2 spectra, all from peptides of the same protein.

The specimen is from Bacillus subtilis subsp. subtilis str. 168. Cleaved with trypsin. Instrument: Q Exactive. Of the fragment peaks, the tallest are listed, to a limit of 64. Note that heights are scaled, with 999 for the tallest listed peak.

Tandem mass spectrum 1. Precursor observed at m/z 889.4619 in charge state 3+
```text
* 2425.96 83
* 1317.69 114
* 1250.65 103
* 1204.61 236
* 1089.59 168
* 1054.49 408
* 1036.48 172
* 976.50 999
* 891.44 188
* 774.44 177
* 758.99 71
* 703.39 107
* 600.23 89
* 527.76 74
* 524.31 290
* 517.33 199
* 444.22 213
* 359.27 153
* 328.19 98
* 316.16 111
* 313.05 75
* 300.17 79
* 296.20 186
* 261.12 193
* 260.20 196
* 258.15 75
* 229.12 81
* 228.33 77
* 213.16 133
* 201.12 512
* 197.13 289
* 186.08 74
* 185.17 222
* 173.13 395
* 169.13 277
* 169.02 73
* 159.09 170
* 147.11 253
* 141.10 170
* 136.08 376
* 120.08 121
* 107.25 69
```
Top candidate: TVGWFTAQYPVVLDISDADASAVIK, 99%
Labelled peaks: 120.08 imm F | 136.08 imm Y | 147.11 y1 | 159.09 imm W | 169.13 PV-CO internal | 173.13 a2 | 185.17 VL-CO internal | 197.13 PV internal | 201.12 b2 | 213.16 VL internal | 229.12 LD internal | 258.15 b3 | 260.20 y2 | 296.20 PVV internal | 328.19 VLD internal | 359.27 y3 | 444.22 b4 | 517.33 y5 | 524.31 PVVLD internal | 703.39 y7 | 774.44 y8 | 891.44 b8 | 976.50 y10 | 1036.48 b9-H2O | 1054.49 b9 | 1089.59 y11 | 1204.61 y12 | 1317.69 y13

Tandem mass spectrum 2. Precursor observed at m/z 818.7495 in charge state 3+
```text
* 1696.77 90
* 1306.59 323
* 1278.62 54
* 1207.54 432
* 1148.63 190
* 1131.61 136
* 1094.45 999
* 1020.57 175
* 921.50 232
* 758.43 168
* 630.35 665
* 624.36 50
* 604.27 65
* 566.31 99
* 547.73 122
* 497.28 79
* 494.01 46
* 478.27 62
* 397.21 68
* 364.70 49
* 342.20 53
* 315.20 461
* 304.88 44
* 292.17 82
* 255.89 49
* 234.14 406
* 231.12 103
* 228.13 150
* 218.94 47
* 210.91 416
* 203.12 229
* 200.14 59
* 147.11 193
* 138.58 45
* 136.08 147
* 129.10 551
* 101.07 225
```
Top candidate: MVYREENGDIVQVYKPIGESK, 99%
Labelled peaks: 101.07 imm Q | 129.10 y1-H2O | 136.08 imm Y | 147.11 y1 | 200.14 VQ-CO internal | 203.12 a2 | 228.13 VQ internal | 231.12 b2 | 234.14 y2 | 397.21 PIGE internal | 547.73 b9 2+ | 566.31 y10-NH3 2+ | 604.27 b10 2+ | 624.36 y11 2+ | 630.35 y6 | 758.43 y7 | 921.50 y8 | 1020.57 y9 | 1094.45 b9 | 1131.61 y10-NH3 | 1148.63 y10 | 1207.54 b10 | 1306.59 b11 | 1696.77 b14

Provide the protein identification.
Surfactin synthase subunit 2 (srfAB, Q04747).